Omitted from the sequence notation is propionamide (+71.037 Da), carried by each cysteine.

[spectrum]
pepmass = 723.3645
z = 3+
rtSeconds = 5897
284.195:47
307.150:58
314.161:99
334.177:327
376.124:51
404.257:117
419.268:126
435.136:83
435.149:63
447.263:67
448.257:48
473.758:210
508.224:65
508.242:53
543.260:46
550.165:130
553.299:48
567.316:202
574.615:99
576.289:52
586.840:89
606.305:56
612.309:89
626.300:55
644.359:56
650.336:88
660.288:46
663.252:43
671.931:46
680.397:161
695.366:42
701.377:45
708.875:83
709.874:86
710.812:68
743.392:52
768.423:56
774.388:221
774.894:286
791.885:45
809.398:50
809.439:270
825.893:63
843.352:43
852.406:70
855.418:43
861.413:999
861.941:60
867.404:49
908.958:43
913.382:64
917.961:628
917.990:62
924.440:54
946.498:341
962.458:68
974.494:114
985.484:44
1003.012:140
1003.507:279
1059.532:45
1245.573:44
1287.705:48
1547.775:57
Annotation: y4 (404.26), y5 +Y (567.32), y6 +I (680.40), y7 +E (809.44), y8 +H (946.50), y8++ (473.76), y10++ +LI (586.84), y11 +D (1287.71), y11++ (644.36), y12++ +E (708.88), y13 +M (1547.78), y13++ (774.39), y14++ +C (861.41), y15++ +I (917.96), y15+++ (612.31), y16++ +I (974.49), y17++ +G (1003.01), b3 +YGI (334.18), b4 +I (447.26), y14-H2O++ (852.41), y15-H2O++ (908.96), b15-H2O++ (924.44), a4 (419.27), int(GII) (284.20), int(CME) (435.14), int(HEIY) (543.26), int(CMED) (550.17), y13++ isotope (774.89), y17++ isotope (1003.51)
Interpretation: YGIICMEDLIHEIYTVGK - 99%
Modified residues: only the fixed ones
Chemical formula: C98H154N22O29S2
Calculated monoisotopic mass: 2167.0693 Da
Precursor mass error: +1.1 ppm
Intensity explained: 73%
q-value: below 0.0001
Species: Homo sapiens

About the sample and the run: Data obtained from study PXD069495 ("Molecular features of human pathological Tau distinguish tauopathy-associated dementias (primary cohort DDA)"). The sample was sourced from Homo sapiens. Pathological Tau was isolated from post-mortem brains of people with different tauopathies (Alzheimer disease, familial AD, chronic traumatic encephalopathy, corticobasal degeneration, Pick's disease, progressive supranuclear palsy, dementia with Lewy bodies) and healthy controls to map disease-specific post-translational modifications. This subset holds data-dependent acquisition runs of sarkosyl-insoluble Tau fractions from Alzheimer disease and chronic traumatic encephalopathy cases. Sample details: material: cerebral cortex; clinical group: chronic traumatic encephalopathy; extract: sarkosyl-insoluble fraction. The digestion used trypsin. The measurements were made on timsTOF Pro.